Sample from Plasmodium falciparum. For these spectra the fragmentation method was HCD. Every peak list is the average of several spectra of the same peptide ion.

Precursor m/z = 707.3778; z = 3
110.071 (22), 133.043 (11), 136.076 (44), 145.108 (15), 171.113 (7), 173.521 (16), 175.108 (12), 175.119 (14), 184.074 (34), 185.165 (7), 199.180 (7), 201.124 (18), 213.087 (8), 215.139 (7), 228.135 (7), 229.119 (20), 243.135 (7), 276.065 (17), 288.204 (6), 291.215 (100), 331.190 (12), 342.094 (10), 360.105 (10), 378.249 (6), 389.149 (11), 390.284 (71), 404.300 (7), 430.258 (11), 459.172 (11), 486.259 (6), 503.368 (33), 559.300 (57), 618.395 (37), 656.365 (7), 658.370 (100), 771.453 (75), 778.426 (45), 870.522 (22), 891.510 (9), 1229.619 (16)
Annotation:
291.215 → y1+
390.284 → y2+
503.368 → y3+
618.395 → y4+
778.426 → y5+
891.510 → y6+
331.190 → b1+
430.258 → b2+
559.300 → b3+
658.370 → b4+
771.453 → b5+
870.522 → b6+
1229.619 → b9+
201.124 → VE-CO internal
229.119 → VE internal
276.065 → C(cam)D internal
342.094 → EDD-H2O internal
360.105 → EDD internal
389.149 → DLC(cam) internal
459.172 → VEDD internal
133.043 → immonium C(cam)
145.108 → whole tag
Interpretation: (itraq4)-WVEVIVEDDLC(cam)DIVK(itraq4) - very high, 99%
PTMs: an iTRAQ 4-plex tag on the N-terminus, carbamidomethylation on C11 and an iTRAQ 4-plex tag on K15
Chemical formula: C90[13C]6H154N20[15N]2O29S
Calculated monoisotopic mass: 2119.1115 Da
Stretches of unproven order: E7-D9